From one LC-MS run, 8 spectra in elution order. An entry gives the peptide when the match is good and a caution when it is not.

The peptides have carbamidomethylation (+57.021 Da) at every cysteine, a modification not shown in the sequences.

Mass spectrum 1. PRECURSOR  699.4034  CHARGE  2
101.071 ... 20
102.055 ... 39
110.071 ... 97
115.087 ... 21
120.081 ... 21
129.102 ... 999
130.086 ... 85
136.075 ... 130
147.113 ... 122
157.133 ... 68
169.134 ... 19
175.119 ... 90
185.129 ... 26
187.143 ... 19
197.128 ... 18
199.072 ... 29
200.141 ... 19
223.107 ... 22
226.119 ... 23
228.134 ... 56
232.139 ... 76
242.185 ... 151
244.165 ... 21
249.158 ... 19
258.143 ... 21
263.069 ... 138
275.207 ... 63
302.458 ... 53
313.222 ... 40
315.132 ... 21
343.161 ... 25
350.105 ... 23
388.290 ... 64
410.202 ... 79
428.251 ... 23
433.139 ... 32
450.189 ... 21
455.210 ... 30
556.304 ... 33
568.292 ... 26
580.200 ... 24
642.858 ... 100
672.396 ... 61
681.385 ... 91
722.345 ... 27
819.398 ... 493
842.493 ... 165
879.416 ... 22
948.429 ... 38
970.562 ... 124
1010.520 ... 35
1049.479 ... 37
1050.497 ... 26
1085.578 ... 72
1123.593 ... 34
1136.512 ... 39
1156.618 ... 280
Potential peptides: {"LKADGAPELDIKK": 0.99}
Calculated monoisotopic mass: 1396.7926 Da
Precursor error: -0.2 ppm
Source protein: Glycine--tRNA ligase (100123216, A0A7M7GBT4)
Order not fixed by the main ion series: G5-A6, P7-D10
Fragment annotation:
101.071 ... 20 [?]
102.055 ... 39 [E immonium]
110.071 ... 97 [?]
115.087 ... 21 [?]
120.081 ... 21 [?]
129.102 ... 999 [y1-H2O]
130.086 ... 85 [y1-NH3]
136.075 ... 130 [?]
147.113 ... 122 [y1]
157.133 ... 68 [?]
169.134 ... 19 [?]
175.119 ... 90 [?]
185.129 ... 26 [?]
187.143 ... 19 [?]
197.128 ... 18 [?]
199.072 ... 29 [?]
200.141 ... 19 [?]
223.107 ... 22 [?]
226.119 ... 23 [int. GAP]
228.134 ... 56 [?]
232.139 ... 76 [?]
242.185 ... 151 [b2]
244.165 ... 21 [?]
249.158 ... 19 [?]
258.143 ... 21 [?]
263.069 ... 138 [?]
275.207 ... 63 [y2]
302.458 ... 53 [?]
313.222 ... 40 [b3]
315.132 ... 21 [?]
343.161 ... 25 [?]
350.105 ... 23 [?]
388.290 ... 64 [y3]
410.202 ... 79 [?]
428.251 ... 23 [b4]
433.139 ... 32 [?]
450.189 ... 21 [?]
455.210 ... 30 [int. PELD]
556.304 ... 33 [b6]
568.292 ... 26 [int. PELDI]
580.200 ... 24 [?]
642.858 ... 100 [y12(2+)]
672.396 ... 61 [?]
681.385 ... 91 [?]
722.345 ... 27 [?]
819.398 ... 493 [?]
842.493 ... 165 [y7]
879.416 ... 22 [?]
948.429 ... 38 [?]
970.562 ... 124 [y9]
1010.520 ... 35 [b10]
1049.479 ... 37 [?]
1050.497 ... 26 [?]
1085.578 ... 72 [y10]
1123.593 ... 34 [b11]
1136.512 ... 39 [?]
1156.618 ... 280 [y11]
Further peaks fit a co-eluting peptide: M[Oxidation]DSTEPPYSEAR, 2+, precursor 699.80. Ions: y1 175.119, b2 263.069, y6 722.345, y7 819.398, y9 1049.479, y10 1136.512

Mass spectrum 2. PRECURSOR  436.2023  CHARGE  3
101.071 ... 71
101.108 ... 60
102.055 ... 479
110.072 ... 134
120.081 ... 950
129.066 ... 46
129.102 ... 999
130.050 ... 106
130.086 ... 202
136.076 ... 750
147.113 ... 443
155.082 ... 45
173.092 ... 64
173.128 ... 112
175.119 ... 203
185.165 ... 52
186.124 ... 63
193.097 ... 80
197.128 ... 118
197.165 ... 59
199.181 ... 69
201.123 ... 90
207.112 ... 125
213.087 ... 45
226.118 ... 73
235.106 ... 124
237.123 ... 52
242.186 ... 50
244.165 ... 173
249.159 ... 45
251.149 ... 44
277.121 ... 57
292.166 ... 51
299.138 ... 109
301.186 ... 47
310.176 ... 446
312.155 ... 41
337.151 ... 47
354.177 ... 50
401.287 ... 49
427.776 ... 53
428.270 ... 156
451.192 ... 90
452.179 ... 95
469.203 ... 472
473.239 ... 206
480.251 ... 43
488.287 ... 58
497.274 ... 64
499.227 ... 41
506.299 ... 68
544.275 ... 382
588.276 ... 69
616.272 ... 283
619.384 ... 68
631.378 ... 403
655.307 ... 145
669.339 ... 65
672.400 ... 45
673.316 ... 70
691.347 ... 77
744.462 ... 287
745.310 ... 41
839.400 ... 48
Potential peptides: {"ENKDFEAYYK": 0.99}
Calculated monoisotopic mass: 1305.5877 Da
Precursor error: -2.0 ppm
Source protein: tRNA (cytosine(34)-C(5))-methyltransferase (A0A7M7Q6Y7)
Order not fixed by the main ion series: E1-F5
Fragment annotation:
101.071 ... 71 [?]
101.108 ... 60 [K immonium]
102.055 ... 479 [a1]
110.072 ... 134 [?]
120.081 ... 950 [F immonium]
129.066 ... 46 [?]
129.102 ... 999 [y1-H2O]
130.050 ... 106 [?]
130.086 ... 202 [y1-NH3]
136.076 ... 750 [Y immonium]
147.113 ... 443 [y1]
155.082 ... 45 [?]
173.092 ... 64 [?]
173.128 ... 112 [?]
175.119 ... 203 [?]
185.165 ... 52 [?]
186.124 ... 63 [?]
193.097 ... 80 [?]
197.128 ... 118 [?]
197.165 ... 59 [?]
199.181 ... 69 [?]
201.123 ... 90 [?]
207.112 ... 125 [?]
213.087 ... 45 [?]
226.118 ... 73 [?]
235.106 ... 124 [b4-H2O(2+)]
237.123 ... 52 [y3(2+)]
242.186 ... 50 [?]
244.165 ... 173 [?]
249.159 ... 45 [?]
251.149 ... 44 [?]
277.121 ... 57 [?]
292.166 ... 51 [y2-H2O]
299.138 ... 109 [?]
301.186 ... 47 [?]
310.176 ... 446 [y2]
312.155 ... 41 [?]
337.151 ... 47 [?]
354.177 ... 50 [b3-H2O]
401.287 ... 49 [?]
427.776 ... 53 [?]
428.270 ... 156 [?]
451.192 ... 90 [?]
452.179 ... 95 [?]
469.203 ... 472 [b4-H2O]
473.239 ... 206 [y3]
480.251 ... 43 [?]
488.287 ... 58 [?]
497.274 ... 64 [?]
499.227 ... 41 [?]
506.299 ... 68 [?]
544.275 ... 382 [y4]
588.276 ... 69 [?]
616.272 ... 283 [b5-H2O]
619.384 ... 68 [?]
631.378 ... 403 [?]
655.307 ... 145 [y5-H2O]
669.339 ... 65 [?]
672.400 ... 45 [?]
673.316 ... 70 [y5]
691.347 ... 77 [?]
744.462 ... 287 [?]
745.310 ... 41 [b6-H2O]
839.400 ... 48 [?]

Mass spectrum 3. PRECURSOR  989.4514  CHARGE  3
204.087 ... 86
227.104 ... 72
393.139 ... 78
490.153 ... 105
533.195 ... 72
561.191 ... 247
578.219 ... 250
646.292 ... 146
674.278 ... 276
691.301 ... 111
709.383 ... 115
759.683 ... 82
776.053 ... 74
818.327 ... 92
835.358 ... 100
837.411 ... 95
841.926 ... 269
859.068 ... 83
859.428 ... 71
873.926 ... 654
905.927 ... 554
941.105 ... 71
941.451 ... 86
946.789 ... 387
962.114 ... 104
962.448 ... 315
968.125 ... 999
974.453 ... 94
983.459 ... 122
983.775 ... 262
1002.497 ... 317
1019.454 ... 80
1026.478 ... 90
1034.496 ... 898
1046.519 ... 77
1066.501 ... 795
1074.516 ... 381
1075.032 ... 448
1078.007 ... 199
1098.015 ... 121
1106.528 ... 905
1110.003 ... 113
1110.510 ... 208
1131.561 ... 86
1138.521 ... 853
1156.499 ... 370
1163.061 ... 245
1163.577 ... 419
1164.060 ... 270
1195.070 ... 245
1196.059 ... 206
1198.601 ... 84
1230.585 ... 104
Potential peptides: {"GGYDNALGSPSHPGM[Oxidation]M[Oxidation]GGPMPVRGPGQGPR": 0.30, "GGYDNALGSPSHPGMM[Oxidation]GGPM[Oxidation]PVRGPGQGPR": 0.30, "GGYDNALGSPSHPGM[Oxidation]MGGPM[Oxidation]PVRGPGQGPR": 0.30}
Positional isomers that this scan does not fully resolve.
Fragment annotation (top candidate):
204.087 ... 86 [?]
227.104 ... 72 [?]
393.139 ... 78 [b4]
490.153 ... 105 [b5-NH3]
533.195 ... 72 [?]
561.191 ... 247 [b6-NH3]
578.219 ... 250 [b6]
646.292 ... 146 [?]
674.278 ... 276 [b7-NH3]
691.301 ... 111 [b7]
709.383 ... 115 [?]
759.683 ... 82 [?]
776.053 ... 74 [?]
818.327 ... 92 [b9-NH3]
835.358 ... 100 [b9]
837.411 ... 95 [?]
841.926 ... 269 [?]
859.068 ... 83 [?]
859.428 ... 71 [?]
873.926 ... 654 [y18-CH4SO(2+)]
905.927 ... 554 [y18(2+)]
941.105 ... 71 [?]
941.451 ... 86 [?]
946.789 ... 387 [?]
962.114 ... 104 [?]
962.448 ... 315 [?]
968.125 ... 999 [?]
974.453 ... 94 [y19(2+)]
983.459 ... 122 [precursor-H2O(3+)]
983.775 ... 262 [precursor-NH3(3+)]
1002.497 ... 317 [?]
1019.454 ... 80 [b11]
1026.478 ... 90 [?]
1034.496 ... 898 [y21-CH4SO(2+)]
1046.519 ... 77 [?]
1066.501 ... 795 [y21(2+)]
1074.516 ... 381 [?]
1075.032 ... 448 [?]
1078.007 ... 199 [?]
1098.015 ... 121 [?]
1106.528 ... 905 [y23-CH4SO(2+)]
1110.003 ... 113 [y22(2+)]
1110.510 ... 208 [y22(2+) iso1]
1131.561 ... 86 [?]
1138.521 ... 853 [y23(2+)]
1156.499 ... 370 [b12]
1163.061 ... 245 [y24-CH4SO(2+)]
1163.577 ... 419 [?]
1164.060 ... 270 [?]
1195.070 ... 245 [y24(2+)]
1196.059 ... 206 [?]
1198.601 ... 84 [?]
1230.585 ... 104 [y25(2+)]

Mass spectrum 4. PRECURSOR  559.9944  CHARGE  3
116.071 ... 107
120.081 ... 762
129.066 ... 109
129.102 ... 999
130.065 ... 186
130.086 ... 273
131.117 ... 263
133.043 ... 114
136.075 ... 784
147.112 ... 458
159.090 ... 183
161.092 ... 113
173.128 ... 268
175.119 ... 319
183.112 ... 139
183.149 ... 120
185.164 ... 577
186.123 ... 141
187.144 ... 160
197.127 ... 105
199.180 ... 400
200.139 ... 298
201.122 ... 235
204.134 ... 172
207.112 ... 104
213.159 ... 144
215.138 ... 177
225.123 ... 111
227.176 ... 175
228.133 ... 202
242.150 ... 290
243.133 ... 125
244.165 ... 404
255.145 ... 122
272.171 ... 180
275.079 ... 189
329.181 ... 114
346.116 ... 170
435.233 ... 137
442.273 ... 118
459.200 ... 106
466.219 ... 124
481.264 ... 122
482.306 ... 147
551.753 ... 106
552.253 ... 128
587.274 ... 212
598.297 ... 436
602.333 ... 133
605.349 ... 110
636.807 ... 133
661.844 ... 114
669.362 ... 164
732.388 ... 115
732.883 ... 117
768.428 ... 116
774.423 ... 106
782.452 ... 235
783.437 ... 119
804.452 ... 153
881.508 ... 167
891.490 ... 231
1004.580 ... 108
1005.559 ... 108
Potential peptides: {"LQNLTNLVLHSNAIK": 0.90}
Calculated monoisotopic mass: 1676.9574 Da
Precursor error: +2.4 ppm
Source protein: B3/B4 tRNA-binding domain-containing protein (100122893, A0A7M7G709)
Order not fixed by the main ion series: L1-Q2, N3-L4, T5-L7, H10-I14
Fragment annotation:
116.071 ... 107 [?]
120.081 ... 762 [?]
129.066 ... 109 [?]
129.102 ... 999 [y1-H2O]
130.065 ... 186 [?]
130.086 ... 273 [y1-NH3]
131.117 ... 263 [?]
133.043 ... 114 [?]
136.075 ... 784 [?]
147.112 ... 458 [y1]
159.090 ... 183 [?]
161.092 ... 113 [?]
173.128 ... 268 [?]
175.119 ... 319 [?]
183.112 ... 139 [?]
183.149 ... 120 [?]
185.164 ... 577 [?]
186.123 ... 141 [?]
187.144 ... 160 [?]
197.127 ... 105 [?]
199.180 ... 400 [?]
200.139 ... 298 [?]
201.122 ... 235 [?]
204.134 ... 172 [?]
207.112 ... 104 [?]
213.159 ... 144 [?]
215.138 ... 177 [?]
225.123 ... 111 [b2-NH3]
227.176 ... 175 [?]
228.133 ... 202 [?]
242.150 ... 290 [b2]
243.133 ... 125 [?]
244.165 ... 404 [?]
255.145 ... 122 [?]
272.171 ... 180 [?]
275.079 ... 189 [?]
329.181 ... 114 [?]
346.116 ... 170 [?]
435.233 ... 137 [?]
442.273 ... 118 [?]
459.200 ... 106 [?]
466.219 ... 124 [?]
481.264 ... 122 [?]
482.306 ... 147 [?]
551.753 ... 106 [?]
552.253 ... 128 [?]
587.274 ... 212 [?]
598.297 ... 436 [?]
602.333 ... 133 [?]
605.349 ... 110 [y11(2+)]
636.807 ... 133 [?]
661.844 ... 114 [?]
669.362 ... 164 [y6]
732.388 ... 115 [?]
732.883 ... 117 [?]
768.428 ... 116 [?]
774.423 ... 106 [y14-NH3(2+)]
782.452 ... 235 [y7]
783.437 ... 119 [?]
804.452 ... 153 [?]
881.508 ... 167 [y8]
891.490 ... 231 [?]
1004.580 ... 108 [?]
1005.559 ... 108 [?]

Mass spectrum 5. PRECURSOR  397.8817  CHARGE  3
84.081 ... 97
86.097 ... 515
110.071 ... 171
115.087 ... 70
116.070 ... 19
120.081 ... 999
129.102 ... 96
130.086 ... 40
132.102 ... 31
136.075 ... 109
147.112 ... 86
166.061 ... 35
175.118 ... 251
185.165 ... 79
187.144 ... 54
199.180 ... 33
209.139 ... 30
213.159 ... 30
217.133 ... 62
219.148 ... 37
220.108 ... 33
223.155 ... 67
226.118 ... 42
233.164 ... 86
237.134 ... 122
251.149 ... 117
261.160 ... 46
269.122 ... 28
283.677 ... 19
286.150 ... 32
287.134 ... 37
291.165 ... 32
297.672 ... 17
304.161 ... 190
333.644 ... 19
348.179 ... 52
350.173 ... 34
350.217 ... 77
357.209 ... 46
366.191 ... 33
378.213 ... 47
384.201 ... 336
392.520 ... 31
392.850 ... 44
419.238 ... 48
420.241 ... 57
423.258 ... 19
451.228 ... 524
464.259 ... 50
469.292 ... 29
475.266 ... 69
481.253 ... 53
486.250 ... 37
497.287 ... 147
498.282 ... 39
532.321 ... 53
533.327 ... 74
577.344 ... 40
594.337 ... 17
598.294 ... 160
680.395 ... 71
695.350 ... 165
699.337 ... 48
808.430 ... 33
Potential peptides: {"FVHLPFFER": 0.99}
Calculated monoisotopic mass: 1190.6237 Da
Precursor error: -0.3 ppm
Source protein: Plus3 domain-containing protein (A0A7M7T731)
Order not fixed by the main ion series: F1-H3
Fragment annotation:
84.081 ... 97 [?]
86.097 ... 515 [L/I immonium]
110.071 ... 171 [H immonium]
115.087 ... 70 [?]
116.070 ... 19 [?]
120.081 ... 999 [F immonium]
129.102 ... 96 [?]
130.086 ... 40 [?]
132.102 ... 31 [?]
136.075 ... 109 [?]
147.112 ... 86 [?]
166.061 ... 35 [?]
175.118 ... 251 [y1]
185.165 ... 79 [?]
187.144 ... 54 [?]
199.180 ... 33 [?]
209.139 ... 30 [int. VH-CO]
213.159 ... 30 [?]
217.133 ... 62 [?]
219.148 ... 37 [a2]
220.108 ... 33 [?]
223.155 ... 67 [int. HL-CO]
226.118 ... 42 [y3(2+)]
233.164 ... 86 [?]
237.134 ... 122 [int. VH]
251.149 ... 117 [int. HL]
261.160 ... 46 [?]
269.122 ... 28 [?]
283.677 ... 19 [?]
286.150 ... 32 [y2-H2O]
287.134 ... 37 [y2-NH3]
291.165 ... 32 [?]
297.672 ... 17 [b5(2+)]
304.161 ... 190 [y2]
333.644 ... 19 [?]
348.179 ... 52 [y5(2+)]
350.173 ... 34 [?]
350.217 ... 77 [int. VHL]
357.209 ... 46 [?]
366.191 ... 33 [b3-H2O]
378.213 ... 47 [?]
384.201 ... 336 [b3]
392.520 ... 31 [?]
392.850 ... 44 [?]
419.238 ... 48 [?]
420.241 ... 57 [?]
423.258 ... 19 [?]
451.228 ... 524 [y3]
464.259 ... 50 [?]
469.292 ... 29 [a4]
475.266 ... 69 [?]
481.253 ... 53 [?]
486.250 ... 37 [?]
497.287 ... 147 [b4]
498.282 ... 39 [?]
532.321 ... 53 [?]
533.327 ... 74 [?]
577.344 ... 40 [?]
594.337 ... 17 [b5]
598.294 ... 160 [y4]
680.395 ... 71 [?]
695.350 ... 165 [y5]
699.337 ... 48 [?]
808.430 ... 33 [y6]

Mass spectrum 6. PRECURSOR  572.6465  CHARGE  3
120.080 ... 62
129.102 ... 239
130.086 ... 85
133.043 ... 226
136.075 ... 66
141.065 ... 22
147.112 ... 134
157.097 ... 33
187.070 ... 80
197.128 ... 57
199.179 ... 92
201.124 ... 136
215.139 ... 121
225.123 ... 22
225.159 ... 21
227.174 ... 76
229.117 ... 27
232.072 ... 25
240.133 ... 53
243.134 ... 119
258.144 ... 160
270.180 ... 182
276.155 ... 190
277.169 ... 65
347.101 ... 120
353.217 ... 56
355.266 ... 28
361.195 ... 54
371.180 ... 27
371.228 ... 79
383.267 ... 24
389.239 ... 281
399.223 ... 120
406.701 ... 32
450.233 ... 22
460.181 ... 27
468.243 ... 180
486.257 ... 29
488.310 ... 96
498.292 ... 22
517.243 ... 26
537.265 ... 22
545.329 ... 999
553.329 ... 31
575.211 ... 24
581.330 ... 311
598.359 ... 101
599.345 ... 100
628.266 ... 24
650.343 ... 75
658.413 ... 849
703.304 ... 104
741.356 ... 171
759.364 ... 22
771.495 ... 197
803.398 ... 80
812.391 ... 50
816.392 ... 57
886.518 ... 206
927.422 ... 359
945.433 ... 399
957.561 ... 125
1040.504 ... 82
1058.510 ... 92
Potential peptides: {"ELKDICADILGVLEK": 0.99}
Calculated monoisotopic mass: 1714.9175 Da
Precursor error: +0.1 ppm
Source protein: 14-3-3 protein epsilon (100114066, A0A7M7H8P9)
Order not fixed by the main ion series: E1-L2, I5-C6
Fragment annotation:
120.080 ... 62 [?]
129.102 ... 239 [y1-H2O]
130.086 ... 85 [y1-NH3]
133.043 ... 226 [C(cam) immonium]
136.075 ... 66 [?]
141.065 ... 22 [?]
147.112 ... 134 [y1]
157.097 ... 33 [int. GV]
187.070 ... 80 [int. AD]
197.128 ... 57 [?]
199.179 ... 92 [int. IL-CO]
201.124 ... 136 [int. DI-CO]
215.139 ... 121 [a2]
225.123 ... 22 [b2-H2O]
225.159 ... 21 [?]
227.174 ... 76 [int. IL]
229.117 ... 27 [int. DI]
232.072 ... 25 [int. CA]
240.133 ... 53 [?]
243.134 ... 119 [b2]
258.144 ... 160 [y2-H2O]
270.180 ... 182 [int. LGV]
276.155 ... 190 [y2]
277.169 ... 65 [?]
347.101 ... 120 [int. CAD]
353.217 ... 56 [b3-H2O]
355.266 ... 28 [?]
361.195 ... 54 [?]
371.180 ... 27 [b6-H2O(2+)]
371.228 ... 79 [b3]
383.267 ... 24 [int. ILGV]
389.239 ... 281 [y3]
399.223 ... 120 [int. DILG]
406.701 ... 32 [b7-H2O(2+)]
450.233 ... 22 [?]
460.181 ... 27 [?]
468.243 ... 180 [b4-H2O]
486.257 ... 29 [b4]
488.310 ... 96 [y4]
498.292 ... 22 [?]
517.243 ... 26 [int. KDIC]
537.265 ... 22 [?]
545.329 ... 999 [y5]
553.329 ... 31 [?]
575.211 ... 24 [?]
581.330 ... 311 [b5-H2O]
598.359 ... 101 [?]
599.345 ... 100 [?]
628.266 ... 24 [?]
650.343 ... 75 [?]
658.413 ... 849 [y6]
703.304 ... 104 [?]
741.356 ... 171 [b6-H2O]
759.364 ... 22 [b6]
771.495 ... 197 [y7]
803.398 ... 80 [?]
812.391 ... 50 [b7-H2O]
816.392 ... 57 [?]
886.518 ... 206 [y8]
927.422 ... 359 [b8-H2O]
945.433 ... 399 [b8]
957.561 ... 125 [y9]
1040.504 ... 82 [b9-H2O]
1058.510 ... 92 [b9]

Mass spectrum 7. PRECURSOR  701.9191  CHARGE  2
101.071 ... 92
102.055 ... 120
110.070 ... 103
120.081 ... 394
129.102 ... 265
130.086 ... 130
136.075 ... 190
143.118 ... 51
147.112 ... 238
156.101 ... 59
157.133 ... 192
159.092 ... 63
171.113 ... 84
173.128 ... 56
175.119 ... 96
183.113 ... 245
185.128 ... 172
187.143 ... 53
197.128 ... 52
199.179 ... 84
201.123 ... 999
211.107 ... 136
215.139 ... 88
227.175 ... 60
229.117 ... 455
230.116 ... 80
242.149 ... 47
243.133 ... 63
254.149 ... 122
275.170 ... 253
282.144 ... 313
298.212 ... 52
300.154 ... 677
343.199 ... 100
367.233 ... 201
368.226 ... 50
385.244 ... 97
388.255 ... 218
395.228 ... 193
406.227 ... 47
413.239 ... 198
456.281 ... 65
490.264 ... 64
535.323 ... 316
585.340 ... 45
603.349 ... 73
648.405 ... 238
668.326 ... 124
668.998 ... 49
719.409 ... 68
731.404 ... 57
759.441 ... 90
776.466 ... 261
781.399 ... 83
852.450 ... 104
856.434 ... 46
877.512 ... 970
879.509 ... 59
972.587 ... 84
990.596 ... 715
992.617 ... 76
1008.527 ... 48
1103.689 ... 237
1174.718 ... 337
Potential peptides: {"EVALLTQIFLGAK": 0.99}
Calculated monoisotopic mass: 1401.8232 Da
Precursor error: +0.4 ppm
Order not fixed by the main ion series: E1-V2, G11-A12
Fragment annotation:
101.071 ... 92 [Q immonium]
102.055 ... 120 [a1]
110.070 ... 103 [?]
120.081 ... 394 [F immonium]
129.102 ... 265 [y1-H2O]
130.086 ... 130 [y1-NH3]
136.075 ... 190 [?]
143.118 ... 51 [int. VA-CO]
147.112 ... 238 [y1]
156.101 ... 59 [?]
157.133 ... 192 [int. AL-CO]
159.092 ... 63 [?]
171.113 ... 84 [int. VA]
173.128 ... 56 [?]
175.119 ... 96 [?]
183.113 ... 245 [?]
185.128 ... 172 [int. AL]
187.143 ... 53 [int. LT-CO]
197.128 ... 52 [int. LT-H2O]
199.179 ... 84 [int. LL-CO]
201.123 ... 999 [a2]
211.107 ... 136 [b2-H2O]
215.139 ... 88 [int. LT]
227.175 ... 60 [int. LL]
229.117 ... 455 [b2]
230.116 ... 80 [?]
242.149 ... 47 [int. QI]
243.133 ... 63 [?]
254.149 ... 122 [?]
275.170 ... 253 [y3]
282.144 ... 313 [b3-H2O]
298.212 ... 52 [int. ALL]
300.154 ... 677 [b3]
343.199 ... 100 [int. LTQ]
367.233 ... 201 [?]
368.226 ... 50 [?]
385.244 ... 97 [a4]
388.255 ... 218 [y4]
395.228 ... 193 [b4-H2O]
406.227 ... 47 [?]
413.239 ... 198 [b4]
456.281 ... 65 [int. LLTQ]
490.264 ... 64 [int. TQIF]
535.323 ... 316 [y5]
585.340 ... 45 [?]
603.349 ... 73 [?]
648.405 ... 238 [y6]
668.326 ... 124 [?]
668.998 ... 49 [?]
719.409 ... 68 [?]
731.404 ... 57 [?]
759.441 ... 90 [y7-NH3]
776.466 ... 261 [y7]
781.399 ... 83 [?]
852.450 ... 104 [?]
856.434 ... 46 [?]
877.512 ... 970 [y8]
879.509 ... 59 [?]
972.587 ... 84 [y9-H2O]
990.596 ... 715 [y9]
992.617 ... 76 [?]
1008.527 ... 48 [?]
1103.689 ... 237 [y10]
1174.718 ... 337 [y11]

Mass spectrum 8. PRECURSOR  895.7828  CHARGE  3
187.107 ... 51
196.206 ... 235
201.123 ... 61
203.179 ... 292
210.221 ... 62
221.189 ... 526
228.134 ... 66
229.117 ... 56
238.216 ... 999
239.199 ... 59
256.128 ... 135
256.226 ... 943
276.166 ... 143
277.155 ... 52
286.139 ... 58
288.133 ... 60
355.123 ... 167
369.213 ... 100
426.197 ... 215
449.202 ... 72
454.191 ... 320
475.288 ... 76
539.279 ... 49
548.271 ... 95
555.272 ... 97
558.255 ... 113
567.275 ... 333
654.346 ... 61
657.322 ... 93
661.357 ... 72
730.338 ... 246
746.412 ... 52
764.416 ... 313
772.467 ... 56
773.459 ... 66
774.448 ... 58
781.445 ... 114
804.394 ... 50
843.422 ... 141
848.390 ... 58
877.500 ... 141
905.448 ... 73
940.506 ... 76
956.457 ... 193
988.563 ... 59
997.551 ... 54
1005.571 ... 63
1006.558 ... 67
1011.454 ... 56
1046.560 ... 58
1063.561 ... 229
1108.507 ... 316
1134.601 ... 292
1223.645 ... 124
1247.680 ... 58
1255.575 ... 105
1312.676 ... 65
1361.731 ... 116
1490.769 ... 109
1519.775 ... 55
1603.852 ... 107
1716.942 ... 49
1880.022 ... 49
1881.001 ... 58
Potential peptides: {"DLYGVILPPAYEVFPYYFFDTR": 0.90}
Calculated monoisotopic mass: 2684.3203 Da
Precursor error: +2.3 ppm
Source protein: Uncharacterized protein (A0A7M7G0T6)
Order not fixed by the main ion series: D1-L2, Y3-G4, P8-V13, Y17-D20, T21-R22
Fragment annotation:
187.107 ... 51 [?]
196.206 ... 235 [?]
201.123 ... 61 [a2]
203.179 ... 292 [?]
210.221 ... 62 [?]
221.189 ... 526 [?]
228.134 ... 66 [?]
229.117 ... 56 [b2]
238.216 ... 999 [?]
239.199 ... 59 [?]
256.128 ... 135 [?]
256.226 ... 943 [?]
276.166 ... 143 [y2]
277.155 ... 52 [?]
286.139 ... 58 [?]
288.133 ... 60 [?]
355.123 ... 167 [?]
369.213 ... 100 [?]
426.197 ... 215 [?]
449.202 ... 72 [b4]
454.191 ... 320 [?]
475.288 ... 76 [?]
539.279 ... 49 [?]
548.271 ... 95 [b5]
555.272 ... 97 [?]
558.255 ... 113 [?]
567.275 ... 333 [?]
654.346 ... 61 [?]
657.322 ... 93 [?]
661.357 ... 72 [b6]
730.338 ... 246 [?]
746.412 ... 52 [?]
764.416 ... 313 [?]
772.467 ... 56 [?]
773.459 ... 66 [?]
774.448 ... 58 [?]
781.445 ... 114 [?]
804.394 ... 50 [?]
843.422 ... 141 [?]
848.390 ... 58 [y6]
877.500 ... 141 [?]
905.448 ... 73 [?]
940.506 ... 76 [?]
956.457 ... 193 [y15(2+)]
988.563 ... 59 [?]
997.551 ... 54 [?]
1005.571 ... 63 [?]
1006.558 ... 67 [?]
1011.454 ... 56 [y7]
1046.560 ... 58 [?]
1063.561 ... 229 [?]
1108.507 ... 316 [y8]
1134.601 ... 292 [?]
1223.645 ... 124 [?]
1247.680 ... 58 [?]
1255.575 ... 105 [y9]
1312.676 ... 65 [?]
1361.731 ... 116 [?]
1490.769 ... 109 [?]
1519.775 ... 55 [?]
1603.852 ... 107 [?]
1716.942 ... 49 [?]
1880.022 ... 49 [?]
1881.001 ... 58 [?]

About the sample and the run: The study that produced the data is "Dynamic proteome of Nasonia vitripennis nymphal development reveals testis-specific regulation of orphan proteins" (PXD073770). The analysed material came from Nasonia vitripennis. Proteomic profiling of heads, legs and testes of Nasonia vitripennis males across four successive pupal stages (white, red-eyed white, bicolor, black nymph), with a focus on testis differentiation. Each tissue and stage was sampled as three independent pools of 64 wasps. Proteolysis was carried out with trypsin. Spectrometer: Q Exactive HF.